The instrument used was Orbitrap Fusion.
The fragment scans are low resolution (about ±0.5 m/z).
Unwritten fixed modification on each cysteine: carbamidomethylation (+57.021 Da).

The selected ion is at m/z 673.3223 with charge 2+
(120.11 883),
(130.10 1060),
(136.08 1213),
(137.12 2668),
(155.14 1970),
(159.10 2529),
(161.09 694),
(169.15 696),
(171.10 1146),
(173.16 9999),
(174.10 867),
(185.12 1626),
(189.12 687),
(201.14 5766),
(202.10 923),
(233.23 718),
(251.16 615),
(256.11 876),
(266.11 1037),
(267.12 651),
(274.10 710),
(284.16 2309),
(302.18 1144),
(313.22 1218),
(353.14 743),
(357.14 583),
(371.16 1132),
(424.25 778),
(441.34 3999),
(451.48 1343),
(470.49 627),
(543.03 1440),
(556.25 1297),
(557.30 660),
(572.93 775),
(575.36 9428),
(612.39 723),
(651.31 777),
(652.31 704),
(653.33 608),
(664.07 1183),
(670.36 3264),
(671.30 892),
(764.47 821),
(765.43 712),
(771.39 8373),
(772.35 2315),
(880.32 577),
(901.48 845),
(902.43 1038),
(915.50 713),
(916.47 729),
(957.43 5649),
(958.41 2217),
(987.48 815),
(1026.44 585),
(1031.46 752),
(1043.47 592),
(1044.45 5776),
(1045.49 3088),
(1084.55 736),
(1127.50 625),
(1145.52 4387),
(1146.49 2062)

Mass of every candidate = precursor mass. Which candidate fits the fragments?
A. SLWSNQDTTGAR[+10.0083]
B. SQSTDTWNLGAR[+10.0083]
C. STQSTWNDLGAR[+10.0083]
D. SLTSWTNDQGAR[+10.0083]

Answer D: SLTSWTNDQGAR[+10.0083].

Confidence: firm
Ions assigned: 159.10 immonium W | 173.16 a2 | 185.12 y1 | 201.14 b2 | 256.11 y2 | 274.10 a3 | 284.16 b3-H2O | 302.18 b3 | 313.22 y3 | 371.16 b4-H2O | 424.25 y4-NH3 | 441.34 y4 | 556.25 y5 | 575.36 b5 | 670.36 y6 | 671.30 y6 isotope | 771.39 y7 | 957.43 y8 | 958.41 y8 isotope | 1026.44 y9-H2O | 1044.45 y9 | 1045.49 y9 isotope | 1127.50 y10-H2O | 1145.52 y10 | 1146.49 y10 isotope